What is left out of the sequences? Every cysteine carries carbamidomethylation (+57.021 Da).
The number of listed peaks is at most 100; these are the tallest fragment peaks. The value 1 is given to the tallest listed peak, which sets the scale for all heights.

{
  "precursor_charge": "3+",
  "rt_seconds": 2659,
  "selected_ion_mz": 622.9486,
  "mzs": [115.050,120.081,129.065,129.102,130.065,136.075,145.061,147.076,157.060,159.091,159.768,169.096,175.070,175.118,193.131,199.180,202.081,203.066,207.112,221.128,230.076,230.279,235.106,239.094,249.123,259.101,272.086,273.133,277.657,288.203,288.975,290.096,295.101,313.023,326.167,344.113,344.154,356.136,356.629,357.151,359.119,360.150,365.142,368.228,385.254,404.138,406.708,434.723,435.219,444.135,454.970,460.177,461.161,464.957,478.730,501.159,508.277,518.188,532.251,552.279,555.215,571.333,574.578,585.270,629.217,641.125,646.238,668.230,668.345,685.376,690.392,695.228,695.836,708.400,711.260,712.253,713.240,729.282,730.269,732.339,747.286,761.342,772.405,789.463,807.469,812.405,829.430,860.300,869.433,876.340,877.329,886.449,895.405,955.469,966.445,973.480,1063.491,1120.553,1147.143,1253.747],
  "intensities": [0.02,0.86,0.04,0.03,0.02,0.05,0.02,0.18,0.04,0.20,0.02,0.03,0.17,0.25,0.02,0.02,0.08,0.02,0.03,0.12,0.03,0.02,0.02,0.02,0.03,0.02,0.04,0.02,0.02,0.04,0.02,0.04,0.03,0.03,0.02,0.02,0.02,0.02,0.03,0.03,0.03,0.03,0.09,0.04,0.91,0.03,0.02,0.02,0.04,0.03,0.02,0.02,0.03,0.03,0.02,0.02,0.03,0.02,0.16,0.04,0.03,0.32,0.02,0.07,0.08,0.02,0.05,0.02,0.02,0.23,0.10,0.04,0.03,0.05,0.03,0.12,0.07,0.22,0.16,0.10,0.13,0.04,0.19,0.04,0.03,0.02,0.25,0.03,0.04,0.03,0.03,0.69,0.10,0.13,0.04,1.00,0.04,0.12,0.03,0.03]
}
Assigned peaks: 973.480 y9 | 385.254 y3 | 120.081 immonium F | 886.449 y8 | 571.333 y4 | 829.430 y7 | 175.118 y1 | 685.376 y5 | 729.282 b8-H2O | 159.091 immonium W | 772.405 y6 | 147.076 a2 | 175.070 b2 | 730.269 b8-NH3 | 955.469 y9-H2O | 747.286 b8 | 1120.553 y10 | 221.128 internal-TF-CO | 629.217 b7-NH3 | 202.081 internal-SN | 646.238 b7 | 157.060 b2-H2O | 272.086 b3-H2O | 368.228 y3-NH3 | 435.219 y8-NH3 2+ | 869.433 y8-NH3 | 290.096 b3 | 288.203 y2 | 877.329 b9-NH3 | 444.135 b5-NH3 | 461.161 b5 | 249.123 internal-TF | 876.340 b9-H2O | 230.076 internal-DN | 207.112 internal-FS-CO | 357.151 internal-NGGQ | 404.138 b4 | 812.405 y7-NH3 | 668.345 y5-NH3 | 434.723 y8-H2O 2+ | 406.708 y7-NH3 2+ | 277.657 y4-NH3 2+ | 501.159 b6-NH3 | 344.154 internal-GGQT | 518.188 b6 | 478.730 y9-NH3 2+ | 145.061 internal-SG | 235.106 internal-FS | 259.101 internal-GSN | 203.066 internal-SD | 193.131 y3 2+ | 115.050 internal-GG
Proposed peptides:
1. SSDNGGQTFSGGSNWPLR, 99%
Mods: none
Theoretical neutral mass: 1865.8293 Da
Matched intensity: 79%
Bond coverage: 16 of 17
Protein: Arylsulfatase I (ARSI, Q5FYB1)
Position in protein: 295-312
Protein's organism: Homo sapiens
Precursor neutral mass: 1865.824 Da

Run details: Material from Homo sapiens was analysed. Fragmentation | HCD.